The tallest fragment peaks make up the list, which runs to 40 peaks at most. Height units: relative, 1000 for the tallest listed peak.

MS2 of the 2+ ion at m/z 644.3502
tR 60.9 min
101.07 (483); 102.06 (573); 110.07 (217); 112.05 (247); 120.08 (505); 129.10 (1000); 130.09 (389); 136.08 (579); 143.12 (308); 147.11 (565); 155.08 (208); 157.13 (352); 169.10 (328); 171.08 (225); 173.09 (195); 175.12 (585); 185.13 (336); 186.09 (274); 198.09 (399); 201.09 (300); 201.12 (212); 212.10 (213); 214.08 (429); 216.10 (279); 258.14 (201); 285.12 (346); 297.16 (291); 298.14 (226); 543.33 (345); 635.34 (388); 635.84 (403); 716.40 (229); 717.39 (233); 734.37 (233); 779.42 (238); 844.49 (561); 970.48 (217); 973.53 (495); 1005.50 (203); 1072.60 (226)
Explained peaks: 175.12 y1, 543.33 y5, 844.49 y8, 973.53 y9, 1072.60 y10, 216.10 b2, 198.09 b2-H2O, 297.16 b3-H2O, 298.14 b3-NH3, 101.07 a1, 635.34 prec-H2O²⁺, 635.84 prec-NH3²⁺, 102.06 immonium E
Sequence: QSVESITGPITR
Est. probability: 0.90
PTMs: none
Bonds covered: 5 of 11
Protein's organism: Chlorella vulgaris
Neutral mass: 1286.686 Da
Residues the ladder does not order: Q1-S2, S5-T7, G8-T11

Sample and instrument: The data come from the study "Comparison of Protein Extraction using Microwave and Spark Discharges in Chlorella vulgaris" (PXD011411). The sample was taken from Chlorella vulgaris. The sample: material: whole cells; treatment: spark discharge; extract: pellet; time: directly processed. Peptides were produced with trypsin as the protease. The measurements used Q Exactive as the mass spectrometer and HCD for fragmentation.